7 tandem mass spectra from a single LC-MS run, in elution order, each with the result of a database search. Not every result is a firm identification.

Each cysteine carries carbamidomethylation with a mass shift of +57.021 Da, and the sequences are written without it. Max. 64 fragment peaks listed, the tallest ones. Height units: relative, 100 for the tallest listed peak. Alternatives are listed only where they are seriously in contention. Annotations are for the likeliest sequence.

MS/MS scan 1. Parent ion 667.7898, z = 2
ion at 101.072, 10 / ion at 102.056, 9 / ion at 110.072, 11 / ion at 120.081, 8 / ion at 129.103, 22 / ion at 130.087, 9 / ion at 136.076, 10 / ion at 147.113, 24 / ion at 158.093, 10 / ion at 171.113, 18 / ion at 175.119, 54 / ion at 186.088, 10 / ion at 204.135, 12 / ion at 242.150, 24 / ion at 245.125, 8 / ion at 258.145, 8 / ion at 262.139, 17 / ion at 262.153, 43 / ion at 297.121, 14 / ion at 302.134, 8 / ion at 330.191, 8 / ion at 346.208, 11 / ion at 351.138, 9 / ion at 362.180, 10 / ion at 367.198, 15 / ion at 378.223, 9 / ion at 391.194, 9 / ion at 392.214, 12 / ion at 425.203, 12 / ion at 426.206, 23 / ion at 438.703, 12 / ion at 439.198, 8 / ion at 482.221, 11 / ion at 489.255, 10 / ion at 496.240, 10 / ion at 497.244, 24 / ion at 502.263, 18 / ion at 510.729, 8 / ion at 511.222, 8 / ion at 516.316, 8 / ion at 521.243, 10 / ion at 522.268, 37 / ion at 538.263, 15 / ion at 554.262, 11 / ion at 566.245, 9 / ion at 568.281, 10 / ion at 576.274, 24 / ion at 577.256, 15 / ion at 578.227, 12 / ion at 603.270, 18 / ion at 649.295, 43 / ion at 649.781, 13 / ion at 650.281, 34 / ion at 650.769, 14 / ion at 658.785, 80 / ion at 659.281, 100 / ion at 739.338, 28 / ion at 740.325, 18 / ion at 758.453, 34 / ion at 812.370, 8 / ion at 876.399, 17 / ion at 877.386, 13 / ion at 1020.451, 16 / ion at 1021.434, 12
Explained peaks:
175.119 → y1 +R
391.194 → y3 +TD
576.274 → y5 +GQ
739.338 → y6 +Y
876.399 → y7 +H
438.703 → y7++
482.221 → y8++ +S
1020.451 → y9 +G
510.729 → y9++
603.270 → y11++ +GQ
158.093 → y1-NH3
566.245 → y10-NH3++
297.121 → b3-H2O
578.227 → b6-H2O
102.056 → a1
658.785 → p-H2O++
659.281 → p-NH3++
101.072 → imm Q
110.072 → imm H
136.076 → imm Y
Sequence: Q[Deamidated]GQGSHYGQTDR
Estimated confidence: 85%
Close rivals: QGQ[Deamidated]GSHYGQTDR (prob. 10%)
The peaks do not settle the modification site.
Modifications: deamidation on Q1; Intensity explained: 40%; Order taken from the database: G2-Q3, G8-Q9, T10-D11

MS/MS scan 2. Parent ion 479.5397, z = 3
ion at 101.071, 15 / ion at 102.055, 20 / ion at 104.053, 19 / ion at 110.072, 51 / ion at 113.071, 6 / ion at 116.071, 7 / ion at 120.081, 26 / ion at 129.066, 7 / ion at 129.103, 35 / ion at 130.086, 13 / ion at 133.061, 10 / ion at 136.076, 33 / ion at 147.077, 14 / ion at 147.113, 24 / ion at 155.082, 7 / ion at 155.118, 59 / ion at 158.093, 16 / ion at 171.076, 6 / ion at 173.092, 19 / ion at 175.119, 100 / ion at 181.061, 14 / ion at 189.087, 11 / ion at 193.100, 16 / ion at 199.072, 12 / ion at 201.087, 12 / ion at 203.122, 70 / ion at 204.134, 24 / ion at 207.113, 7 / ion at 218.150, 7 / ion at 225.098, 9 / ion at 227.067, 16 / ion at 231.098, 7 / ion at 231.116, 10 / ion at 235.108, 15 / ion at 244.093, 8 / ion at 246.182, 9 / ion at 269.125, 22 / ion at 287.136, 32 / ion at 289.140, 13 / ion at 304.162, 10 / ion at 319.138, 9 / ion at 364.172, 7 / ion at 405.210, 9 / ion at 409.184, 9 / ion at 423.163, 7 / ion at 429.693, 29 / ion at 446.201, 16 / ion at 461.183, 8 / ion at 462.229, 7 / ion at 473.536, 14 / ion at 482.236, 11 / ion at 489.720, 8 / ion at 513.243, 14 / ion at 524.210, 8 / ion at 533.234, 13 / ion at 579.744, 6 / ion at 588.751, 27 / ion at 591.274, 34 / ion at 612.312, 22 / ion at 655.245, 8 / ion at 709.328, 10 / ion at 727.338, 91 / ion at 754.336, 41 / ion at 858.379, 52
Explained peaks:
175.119 → y1 +R
304.162 → y2 +E
405.210 → y3 +T
591.274 → y5 +GQ[Deamidated]
754.336 → y6 +Y
446.201 → y7++ +H
489.720 → y8++ +S
533.234 → y9++ +S
244.093 → b2 +QD
158.093 → y1-NH3
287.136 → y2-NH3
588.751 → y10-NH3++
227.067 → b2-NH3
101.071 → a1
473.536 → p-H2O+++
102.055 → imm E
110.072 → imm H
136.076 → imm Y
Sequence: QDQSSHYGQ[Deamidated]TER
Estimated confidence: 99%
Modifications: deamidation on Q9; Intensity explained: 36%; Order taken from the database: Q1-D2, G8-Q9

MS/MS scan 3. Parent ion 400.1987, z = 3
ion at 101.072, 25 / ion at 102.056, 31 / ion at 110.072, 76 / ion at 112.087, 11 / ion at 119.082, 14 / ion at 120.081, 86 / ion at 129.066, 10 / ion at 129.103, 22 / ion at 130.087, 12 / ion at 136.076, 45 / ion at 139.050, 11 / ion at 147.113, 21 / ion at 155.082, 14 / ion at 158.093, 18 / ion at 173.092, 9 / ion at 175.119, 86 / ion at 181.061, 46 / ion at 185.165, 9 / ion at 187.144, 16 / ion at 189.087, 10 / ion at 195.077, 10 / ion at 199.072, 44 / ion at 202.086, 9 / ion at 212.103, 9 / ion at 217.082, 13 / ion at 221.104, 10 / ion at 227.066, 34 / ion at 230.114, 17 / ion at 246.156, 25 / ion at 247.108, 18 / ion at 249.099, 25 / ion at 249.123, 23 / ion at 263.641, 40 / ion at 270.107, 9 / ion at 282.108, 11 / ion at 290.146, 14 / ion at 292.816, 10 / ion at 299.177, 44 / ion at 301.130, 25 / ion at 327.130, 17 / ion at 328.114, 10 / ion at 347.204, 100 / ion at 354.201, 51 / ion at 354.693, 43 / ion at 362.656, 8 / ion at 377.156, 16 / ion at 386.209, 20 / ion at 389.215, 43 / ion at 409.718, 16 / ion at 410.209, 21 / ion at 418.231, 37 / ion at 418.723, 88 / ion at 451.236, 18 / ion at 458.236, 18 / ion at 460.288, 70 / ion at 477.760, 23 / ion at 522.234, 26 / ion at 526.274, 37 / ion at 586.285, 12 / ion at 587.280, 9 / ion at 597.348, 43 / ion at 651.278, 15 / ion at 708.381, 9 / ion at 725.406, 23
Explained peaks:
175.119 → y1 +R
246.156 → y2 +A
347.204 → y3 +T
460.288 → y4 +I
597.348 → y5 +H
299.177 → y5++
725.406 → y6 +Q
477.760 → y8++ +TQ
158.093 → y1-NH3
708.381 → y6-NH3
354.201 → y6-H2O++
354.693 → y6-NH3++
418.231 → y7-H2O++
418.723 → y7-NH3++
526.274 → y9-H2O++
227.066 → b2-H2O
328.114 → b3-H2O
102.056 → a1
217.082 → a2
155.082 → int TA-H2O
173.092 → int TA
212.103 → int TQ-H2O
230.114 → int TQ
101.072 → imm Q
110.072 → imm H
112.087 → imm R-NH3
Sequence: EN[Deamidated]TQQHITAR
Estimated confidence: 90%
Close rivals: ENTQ[Deamidated]QHITAR (prob. 5%)
The peaks do not settle the modification site.
Modifications: deamidation on N2; Intensity explained: 54%; Order taken from the database: E1-N2, T3-Q4

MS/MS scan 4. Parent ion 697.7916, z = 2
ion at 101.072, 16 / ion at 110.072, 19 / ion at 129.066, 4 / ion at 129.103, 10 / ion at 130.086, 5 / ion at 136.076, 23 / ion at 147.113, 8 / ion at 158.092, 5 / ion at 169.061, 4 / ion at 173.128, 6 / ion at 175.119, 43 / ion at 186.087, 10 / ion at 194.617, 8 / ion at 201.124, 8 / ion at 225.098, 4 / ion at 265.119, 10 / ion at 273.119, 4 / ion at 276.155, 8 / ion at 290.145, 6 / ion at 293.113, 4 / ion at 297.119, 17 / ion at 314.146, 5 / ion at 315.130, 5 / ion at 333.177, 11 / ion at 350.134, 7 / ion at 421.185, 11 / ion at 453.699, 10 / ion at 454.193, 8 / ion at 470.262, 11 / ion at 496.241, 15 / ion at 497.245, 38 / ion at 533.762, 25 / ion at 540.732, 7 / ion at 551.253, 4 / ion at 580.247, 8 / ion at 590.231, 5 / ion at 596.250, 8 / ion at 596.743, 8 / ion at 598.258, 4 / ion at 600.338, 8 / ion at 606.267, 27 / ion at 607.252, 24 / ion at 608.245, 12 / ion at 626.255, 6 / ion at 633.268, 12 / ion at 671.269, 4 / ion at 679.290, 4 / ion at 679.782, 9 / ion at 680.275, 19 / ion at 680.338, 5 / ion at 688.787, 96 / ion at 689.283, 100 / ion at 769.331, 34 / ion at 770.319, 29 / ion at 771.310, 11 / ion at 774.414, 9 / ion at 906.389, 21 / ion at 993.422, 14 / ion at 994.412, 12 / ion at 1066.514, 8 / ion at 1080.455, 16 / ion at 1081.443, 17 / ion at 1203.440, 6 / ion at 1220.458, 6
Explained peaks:
175.119 → y1 +R
290.145 → y2 +D
421.185 → y3 +M
606.267 → y5 +GQ
769.331 → y6 +Y
906.389 → y7 +H
453.699 → y7++
993.422 → y8 +S
1080.455 → y9 +S
540.732 → y9++
633.268 → y11++ +GQ
315.130 → b3 +Q[Deamidated]GQ
626.255 → b6 +SSH
1220.458 → b11
158.092 → y1-NH3
273.119 → y2-NH3
596.250 → y10-NH3++
169.061 → b2-H2O
297.119 → b3-H2O
608.245 → b6-H2O
771.310 → b7-H2O
1203.440 → b11-NH3
598.258 → a6
688.787 → p-H2O++
689.283 → p-NH3++
186.087 → int GQ
225.098 → int SH
101.072 → imm Q
110.072 → imm H
136.076 → imm Y
Sequence: Q[Deamidated]GQSSHYGQMDR
Estimated confidence: 65%
Close rivals: QGQ[Deamidated]SSHYGQMDR (prob. 30%)
The peaks do not settle the modification site.

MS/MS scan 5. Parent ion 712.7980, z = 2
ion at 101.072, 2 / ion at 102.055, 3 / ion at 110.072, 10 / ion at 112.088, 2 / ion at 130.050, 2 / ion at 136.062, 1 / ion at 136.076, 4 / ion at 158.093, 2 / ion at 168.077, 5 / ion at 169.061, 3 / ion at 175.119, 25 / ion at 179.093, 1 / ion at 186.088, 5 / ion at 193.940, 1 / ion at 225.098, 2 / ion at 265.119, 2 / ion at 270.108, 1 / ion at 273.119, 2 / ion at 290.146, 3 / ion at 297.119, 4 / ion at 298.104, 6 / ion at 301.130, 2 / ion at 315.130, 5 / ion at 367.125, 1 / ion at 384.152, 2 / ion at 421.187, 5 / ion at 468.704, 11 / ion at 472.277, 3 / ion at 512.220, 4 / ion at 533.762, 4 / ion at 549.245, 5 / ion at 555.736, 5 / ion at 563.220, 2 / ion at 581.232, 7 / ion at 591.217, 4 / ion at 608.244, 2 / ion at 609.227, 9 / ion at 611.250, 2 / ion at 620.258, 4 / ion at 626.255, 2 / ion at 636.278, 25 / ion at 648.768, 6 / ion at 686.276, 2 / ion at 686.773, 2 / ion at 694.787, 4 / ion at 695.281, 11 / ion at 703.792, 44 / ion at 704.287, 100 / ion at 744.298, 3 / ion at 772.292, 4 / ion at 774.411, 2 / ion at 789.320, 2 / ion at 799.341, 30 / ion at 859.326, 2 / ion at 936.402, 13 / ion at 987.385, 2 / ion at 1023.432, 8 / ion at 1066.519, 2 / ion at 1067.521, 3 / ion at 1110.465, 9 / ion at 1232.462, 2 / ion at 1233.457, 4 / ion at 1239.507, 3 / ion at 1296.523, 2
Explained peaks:
175.119 → y1 +R
290.146 → y2 +D
421.187 → y3 +M
549.245 → y4 +Q
636.278 → y5 +S
799.341 → y6 +Y
936.402 → y7 +H
468.704 → y7++
1023.432 → y8 +S
512.220 → y8++
1110.465 → y9 +S
555.736 → y9++
1239.507 → y10 +Q[Deamidated]
620.258 → y10++
1296.523 → y11 +G
648.768 → y11++
186.088 → b2 +QG
315.130 → b3 +Q[Deamidated]
626.255 → b6 +SSH
789.320 → b7 +Y
273.119 → y2-NH3
611.250 → y10-H2O++
168.077 → b2-H2O
169.061 → b2-NH3
297.119 → b3-H2O
298.104 → b3-NH3
384.152 → b4-H2O
608.244 → b6-H2O
609.227 → b6-NH3
772.292 → b7-NH3
859.326 → b8-NH3
987.385 → b9-NH3
1232.462 → b11-H2O
1233.457 → b11-NH3
101.072 → a1
158.093 → a2
703.792 → p-H2O++
704.287 → p-NH3++
225.098 → int SH
301.130 → int HY
110.072 → imm H
112.088 → imm R-NH3
136.076 → imm Y
Sequence: QGQ[Deamidated]SSHYSQMDR
Estimated confidence: 99%
Modifications: deamidation on Q3; Intensity explained: 86%; Order taken from the database: none

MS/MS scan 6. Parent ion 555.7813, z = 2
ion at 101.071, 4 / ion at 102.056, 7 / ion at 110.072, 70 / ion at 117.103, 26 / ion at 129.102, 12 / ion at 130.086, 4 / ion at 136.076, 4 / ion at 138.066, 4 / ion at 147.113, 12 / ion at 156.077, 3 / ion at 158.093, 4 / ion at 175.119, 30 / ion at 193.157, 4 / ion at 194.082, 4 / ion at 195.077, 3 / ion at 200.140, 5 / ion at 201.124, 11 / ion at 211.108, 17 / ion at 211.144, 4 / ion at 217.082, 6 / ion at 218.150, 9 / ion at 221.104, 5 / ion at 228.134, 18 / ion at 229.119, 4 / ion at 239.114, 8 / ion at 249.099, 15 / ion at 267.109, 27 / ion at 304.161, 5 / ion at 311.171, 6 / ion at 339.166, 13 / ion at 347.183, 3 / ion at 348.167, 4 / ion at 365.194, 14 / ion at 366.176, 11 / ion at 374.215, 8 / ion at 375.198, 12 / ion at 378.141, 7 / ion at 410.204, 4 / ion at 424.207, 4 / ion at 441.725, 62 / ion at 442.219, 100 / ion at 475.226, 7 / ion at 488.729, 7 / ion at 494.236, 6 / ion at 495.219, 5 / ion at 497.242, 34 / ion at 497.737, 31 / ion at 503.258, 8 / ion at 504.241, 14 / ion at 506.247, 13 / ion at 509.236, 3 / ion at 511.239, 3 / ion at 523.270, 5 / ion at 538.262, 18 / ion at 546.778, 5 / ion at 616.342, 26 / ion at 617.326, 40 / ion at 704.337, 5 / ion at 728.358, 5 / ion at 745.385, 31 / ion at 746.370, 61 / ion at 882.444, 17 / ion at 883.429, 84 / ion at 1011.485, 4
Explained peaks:
175.119 → y1 +R
304.161 → y2 +Q[Deamidated]
375.198 → y3 +A
504.241 → y4 +E
617.326 → y5 +L
746.370 → y6 +E
883.429 → y7 +H
442.219 → y7++
1011.485 → y8 +Q
506.247 → y8++
228.134 → b2 +VQ
365.194 → b3 +H
494.236 → b4 +E
158.093 → y1-NH3
728.358 → y6-H2O
497.242 → y8-H2O++
497.737 → y8-NH3++
211.108 → b2-NH3
347.183 → b3-H2O
348.167 → b3-NH3
200.140 → a2
546.778 → p-H2O++
239.114 → int HE-CO
249.099 → int HE-H2O
267.109 → int HE
509.236 → int HELE
101.071 → imm Q
102.056 → imm E
110.072 → imm H
Sequence: VQHELEAQ[Deamidated]R
Estimated confidence: 99%
Modifications: deamidation on Q8; Intensity explained: 64%; Order taken from the database: none

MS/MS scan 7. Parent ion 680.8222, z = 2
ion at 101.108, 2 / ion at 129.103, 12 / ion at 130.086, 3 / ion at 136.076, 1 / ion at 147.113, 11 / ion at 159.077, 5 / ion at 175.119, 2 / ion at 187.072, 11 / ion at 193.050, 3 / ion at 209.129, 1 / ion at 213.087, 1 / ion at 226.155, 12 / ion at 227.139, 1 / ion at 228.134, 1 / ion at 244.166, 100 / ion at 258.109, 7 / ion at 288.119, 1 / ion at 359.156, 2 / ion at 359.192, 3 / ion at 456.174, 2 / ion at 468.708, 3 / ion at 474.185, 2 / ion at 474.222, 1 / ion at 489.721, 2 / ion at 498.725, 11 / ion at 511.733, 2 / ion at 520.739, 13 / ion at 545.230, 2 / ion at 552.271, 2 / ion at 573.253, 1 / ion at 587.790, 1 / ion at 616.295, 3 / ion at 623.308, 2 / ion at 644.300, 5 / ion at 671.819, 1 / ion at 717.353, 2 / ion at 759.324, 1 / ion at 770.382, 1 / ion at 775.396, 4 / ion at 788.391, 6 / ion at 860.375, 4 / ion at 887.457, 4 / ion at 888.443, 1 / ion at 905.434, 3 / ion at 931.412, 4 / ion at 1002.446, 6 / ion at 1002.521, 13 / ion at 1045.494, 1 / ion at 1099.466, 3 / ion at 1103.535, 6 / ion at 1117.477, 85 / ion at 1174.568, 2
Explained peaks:
147.113 → y1 +K
244.166 → y2 +P
359.192 → y3 +D
474.222 → y4 +N[Deamidated]
717.353 → y6 +SR
788.391 → y7 +A
887.457 → y8 +V
1103.535 → y10 +TD
552.271 → y10++
1174.568 → y11 +A
587.790 → y11++
623.308 → y12++ +A
187.072 → b2 +DA
258.109 → b3 +A
359.156 → b4 +T
474.185 → b5 +D
573.253 → b6 +V
1002.446 → b10
1117.477 → b11 +D
129.103 → y1-H2O
130.086 → y1-NH3
226.155 → y2-H2O
227.139 → y2-NH3
770.382 → y7-H2O
456.174 → b5-H2O
1099.466 → b11-H2O
159.077 → a2
671.819 → p-H2O++
213.087 → int DP
288.119 → int ATD
101.108 → imm K
Sequence: DAATDVASRN[Deamidated]DPK
Estimated confidence: 99%
Modifications: deamidation on N10; Intensity explained: 79%; Order taken from the database: S8-R9

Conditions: The biological material was derived from Homo sapiens. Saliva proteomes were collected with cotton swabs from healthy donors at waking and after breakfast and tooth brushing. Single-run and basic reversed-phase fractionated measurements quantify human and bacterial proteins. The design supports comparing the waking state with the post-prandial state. Conditions of this sample: material: saliva; clinical group: healthy; fraction: 2. Proteins were proteolysed with trypsin. The method of fragmentation was HCD.